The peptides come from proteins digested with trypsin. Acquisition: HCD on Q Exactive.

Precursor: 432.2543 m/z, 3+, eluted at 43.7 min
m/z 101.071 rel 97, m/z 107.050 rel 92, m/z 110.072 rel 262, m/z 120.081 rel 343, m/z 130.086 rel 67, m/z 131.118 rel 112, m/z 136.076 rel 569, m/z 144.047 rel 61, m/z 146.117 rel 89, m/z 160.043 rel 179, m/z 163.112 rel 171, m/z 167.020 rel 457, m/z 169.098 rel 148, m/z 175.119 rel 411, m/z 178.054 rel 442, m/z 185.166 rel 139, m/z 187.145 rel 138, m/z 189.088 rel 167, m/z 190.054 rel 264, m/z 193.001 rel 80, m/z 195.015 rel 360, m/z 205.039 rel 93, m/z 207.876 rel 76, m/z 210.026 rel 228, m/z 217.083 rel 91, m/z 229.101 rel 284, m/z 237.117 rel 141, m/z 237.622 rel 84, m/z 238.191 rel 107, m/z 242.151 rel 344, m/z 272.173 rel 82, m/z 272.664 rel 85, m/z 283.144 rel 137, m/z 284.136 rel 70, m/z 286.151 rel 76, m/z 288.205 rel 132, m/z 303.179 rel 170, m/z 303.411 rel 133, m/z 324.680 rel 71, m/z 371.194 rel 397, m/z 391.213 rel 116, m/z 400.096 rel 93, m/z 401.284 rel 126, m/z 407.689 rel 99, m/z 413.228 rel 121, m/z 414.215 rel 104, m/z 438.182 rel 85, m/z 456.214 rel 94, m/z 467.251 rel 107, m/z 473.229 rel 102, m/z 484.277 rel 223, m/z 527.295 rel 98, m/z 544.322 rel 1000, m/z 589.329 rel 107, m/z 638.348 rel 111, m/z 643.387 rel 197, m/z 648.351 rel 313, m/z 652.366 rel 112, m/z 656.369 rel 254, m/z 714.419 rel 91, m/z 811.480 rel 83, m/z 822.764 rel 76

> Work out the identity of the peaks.
ion	m/z
imm Q	101.07
y(1)	175.12
b(2)	242.15
y(4)(2+)	272.66
y(2)-17	286.15
y(2)	303.18
b(3)	371.19
y(3)-18	413.23
y(3)-17	414.22
b(4)-17	467.25
b(4)	484.28
y(4)-17	527.30
y(4)	544.32
y(5)	643.39
b(6)	652.37
y(6)	714.42
y(7)	811.48

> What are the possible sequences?
LQELPAVIQQR (99%)

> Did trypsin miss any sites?
None.

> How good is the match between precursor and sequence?
m/z calculated: 432.2541. Resulting error: +0.5 ppm.

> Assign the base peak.
m/z 544.322 represents y(4), namely the last 4 residues (IQQR), charge 1+.